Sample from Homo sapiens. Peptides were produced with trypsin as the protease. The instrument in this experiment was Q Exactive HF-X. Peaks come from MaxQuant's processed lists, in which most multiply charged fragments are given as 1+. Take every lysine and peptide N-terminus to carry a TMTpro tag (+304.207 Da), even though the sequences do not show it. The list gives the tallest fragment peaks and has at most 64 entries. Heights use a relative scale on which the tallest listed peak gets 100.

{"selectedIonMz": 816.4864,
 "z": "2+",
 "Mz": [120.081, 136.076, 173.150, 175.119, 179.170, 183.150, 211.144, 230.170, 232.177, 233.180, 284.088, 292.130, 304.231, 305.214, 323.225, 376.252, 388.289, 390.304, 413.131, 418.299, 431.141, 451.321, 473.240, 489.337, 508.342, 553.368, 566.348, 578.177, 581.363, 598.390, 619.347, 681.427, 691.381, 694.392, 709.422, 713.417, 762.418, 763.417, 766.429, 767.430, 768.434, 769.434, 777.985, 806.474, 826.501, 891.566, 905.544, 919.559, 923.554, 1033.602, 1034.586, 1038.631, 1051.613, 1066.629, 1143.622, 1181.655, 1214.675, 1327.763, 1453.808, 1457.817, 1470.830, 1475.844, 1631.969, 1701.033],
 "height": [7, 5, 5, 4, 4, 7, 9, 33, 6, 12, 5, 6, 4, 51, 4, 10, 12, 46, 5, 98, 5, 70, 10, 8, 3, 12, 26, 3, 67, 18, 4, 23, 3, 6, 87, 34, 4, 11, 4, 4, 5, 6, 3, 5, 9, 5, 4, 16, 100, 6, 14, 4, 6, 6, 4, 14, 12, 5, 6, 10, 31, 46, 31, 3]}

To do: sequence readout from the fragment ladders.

The 2+ precursor at m/z 816.4864 corresponds to a neutral mass of 1630.958 Da.

Start at 19.018 (water plus a proton) and follow the y series from the C-terminus:
y1 451.321: +432.303 = K(+304.21)
y2 566.348: +115.027 = D
y3 713.417: +147.069 = F
y4 826.501: +113.084 = L/I
y5 923.554: +97.053 = P
y6 1051.613: +128.059 = Q
y7 1214.675: +163.062 = Y
Step from the final y ion to the whole peptide (MH+): 417.29 = L/I with the terminal +304.21

The b series is read from the N-terminus and starts from a proton (1.007):
b1 418.299: +417.292 = L/I with the terminal +304.21
b2 581.363: +163.064 = Y
b3 709.422: +128.059 = Q
b4 806.474: +97.052 = P
b5 919.559: +113.085 = L/I
b6 1066.629: +147.070 = F
b7 1181.655: +115.026 = D
Last b ion to whole peptide (MH+, less water): 432.30 = K(+304.21)

The spectrum matches LYQPLFDK, whose calculated mass is 1630.958 Da. The masses do not tell L from I, so that choice is not read from the ladders.

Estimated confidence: 99%
Ion assignments: y5 at 923.554; b1 at 418.299; b3 at 709.422; y1 at 451.321; b2 at 581.363; whole tag at 305.214; a1 at 390.304; y3 at 713.417; prec at 1631.969; y2 at 566.348; a3 at 681.427; b5 at 919.559; b7 at 1181.655; y6-NH3 at 1034.586; a2 at 553.368; y7 at 1214.675; int(PLFD) at 473.240; int(PL) at 211.144; y4 at 826.501; F immonium at 120.081; int(PL-CO) at 183.150; int(YQ) at 292.130; b6 at 1066.629; y6 at 1051.613; y6-H2O at 1033.602; a5 at 891.566; Y immonium at 136.076; b4 at 806.474; y5-H2O at 905.544; a6 at 1038.631